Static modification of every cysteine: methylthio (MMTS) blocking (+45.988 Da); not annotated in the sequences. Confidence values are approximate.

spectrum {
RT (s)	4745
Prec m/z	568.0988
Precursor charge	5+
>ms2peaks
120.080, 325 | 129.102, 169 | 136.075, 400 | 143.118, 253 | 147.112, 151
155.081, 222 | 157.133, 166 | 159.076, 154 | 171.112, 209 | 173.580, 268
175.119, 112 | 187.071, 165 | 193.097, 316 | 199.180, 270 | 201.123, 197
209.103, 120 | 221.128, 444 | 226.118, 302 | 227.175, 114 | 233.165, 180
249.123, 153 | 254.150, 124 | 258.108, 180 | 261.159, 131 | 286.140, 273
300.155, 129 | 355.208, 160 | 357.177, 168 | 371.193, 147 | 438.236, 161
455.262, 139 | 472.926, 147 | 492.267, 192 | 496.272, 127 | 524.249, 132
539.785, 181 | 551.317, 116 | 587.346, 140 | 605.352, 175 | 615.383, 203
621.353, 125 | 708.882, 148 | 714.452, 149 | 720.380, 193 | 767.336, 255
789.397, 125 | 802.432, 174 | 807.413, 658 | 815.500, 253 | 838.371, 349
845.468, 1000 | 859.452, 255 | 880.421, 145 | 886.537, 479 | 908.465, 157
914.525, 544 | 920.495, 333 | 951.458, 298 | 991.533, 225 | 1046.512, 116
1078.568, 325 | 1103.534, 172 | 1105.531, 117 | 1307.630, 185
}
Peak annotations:
147.112: y1 +K
355.208: y3 +AH
492.267: y4 +H
605.352: y5 +L
720.380: y6 +D
807.413: y7 +S
920.495: y8 +L
991.533: y9 +A
496.272: y9^2+
1078.568: y10 +S
539.785: y10^2+
708.882: y14^2+
472.926: y14^3+
171.112: b2 +VA
286.140: b3 +D
357.177: b4 +A
1307.630: b14
129.102: y1-18
789.397: y7-18
143.118: a2
226.118: int PGA
258.108: int ADA
300.155: int DAL
371.193: int ADAL
Putative peptide: VADALASAAGHLDDLPGALSALSDLHAHK
Certainty: confident
Modified residues: none | Elemental formula: C123H198N36O41 | Theoretical neutral mass: 2835.4515 Da | Mass error: +2.1 ppm | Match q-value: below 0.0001 | Measured neutral mass: 2835.458 Da | Residues the ladder does not order: V1-A2, L5-D14, P16-L19, A27-H28

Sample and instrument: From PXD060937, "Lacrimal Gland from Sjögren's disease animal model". This one is from Mus musculus. Recorded for this sample: material: lacrimal gland; strain: BALB/c; health: healthy control; time: 38 weeks of age; extract: urea lysate, S-Trap tryptic digest. Proteolysis: trypsin. Tandem mass spectra were obtained on Orbitrap Fusion ETD by means of HCD fragmentation.